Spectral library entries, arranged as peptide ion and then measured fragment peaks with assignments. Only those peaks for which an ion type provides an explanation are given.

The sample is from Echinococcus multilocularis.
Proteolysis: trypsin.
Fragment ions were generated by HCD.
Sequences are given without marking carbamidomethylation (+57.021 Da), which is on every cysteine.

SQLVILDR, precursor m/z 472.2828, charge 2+
'72.0816': 100 <immonium V>, '84.0452': 3 <immonium Q-NH3>, '86.0970': 26 <immonium L/I>, '112.0873': 3 <immonium R-NH3>, '158.0925': 2 <y(1)-NH3>, '175.1190': 31 <y(1)>, '185.1649': 8 <LV-CO internal>, '188.1027': 4 <a(2)>
'198.0877': 3 <b(2)-H2O>, '199.0708': 6 <b(2)-NH3>, '213.1601': 6 <LV internal>, '216.0980': 61 <b(2)>, '229.1180': 2 <LD internal>, '273.1195': 6 <y(2)-NH3>, '290.1462': 2 <y(2)>, '326.2426': 2 <LVI internal>
'329.1819': 11 <b(3)>, '386.2034': 5 <y(3)-NH3>, '403.2319': 7 <y(3)>, '441.2697': 3 <VILD internal>, '499.2866': 2 <y(4)-NH3>, '516.3127': 23 <y(4)>, '615.3828': 25 <y(5)>, '728.4673': 26 <y(6)>
'839.5038': 2 <y(7)-NH3>
Confidence: 99%